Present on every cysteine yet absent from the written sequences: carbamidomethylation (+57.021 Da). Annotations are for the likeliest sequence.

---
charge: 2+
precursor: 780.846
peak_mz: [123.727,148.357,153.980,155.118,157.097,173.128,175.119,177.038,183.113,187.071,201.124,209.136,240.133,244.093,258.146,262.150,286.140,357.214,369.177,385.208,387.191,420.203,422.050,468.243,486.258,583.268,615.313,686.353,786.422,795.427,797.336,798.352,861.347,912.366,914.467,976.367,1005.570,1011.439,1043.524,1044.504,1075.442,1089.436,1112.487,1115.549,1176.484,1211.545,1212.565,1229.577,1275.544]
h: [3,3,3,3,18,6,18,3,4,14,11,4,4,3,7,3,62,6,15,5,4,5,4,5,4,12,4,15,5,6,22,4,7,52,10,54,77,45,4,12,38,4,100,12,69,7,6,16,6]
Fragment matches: 157.10 [b2] | 175.12 [y1] | 258.15 [a3] | 286.14 [b3] | 357.21 [a4] | 385.21 [b4] | 387.19 [int(GEVT)] | 420.20 [y4] | 468.24 [b5-H2O] | 486.26 [b5] | 583.27 [y5] | 861.35 [y7] | 912.37 [y8-CH4SO] | 976.37 [y8] | 1011.44 [y9-CH4SO] | 1075.44 [y9] | 1112.49 [y10-CH4SO] | 1176.48 [y10] | 1275.54 [y11]
Peptide matches:
#1 VGEVTVDMM[Oxidation]YGGMR (prob. 50%)
#2 VGEVTVDM[Oxidation]MYGGMR (prob. 45%)
Precursor neutral mass: 1559.677 Da

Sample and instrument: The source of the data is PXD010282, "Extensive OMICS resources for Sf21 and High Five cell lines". Species in the dataset: Spodoptera frugiperda and Trichoplusia ni. Proteogenomic resource study building genome assemblies and gene predictions for the insect cell lines Sf21 (Spodoptera frugiperda) and High Five (Trichoplusia ni). Deep proteomes of each cell line were acquired to validate predicted genes; there is no experimental treatment. Sample details: strain: High Five; material: cells; extract: tryptic peptides, high pH reversed-phase prefractionated; method: MaxQuant Andromeda peak list, HCD FTMS. Enzymatic digestion was performed using trypsin. Fragment m/z values are singly charged equivalents where a charge could be assigned, and as recorded otherwise.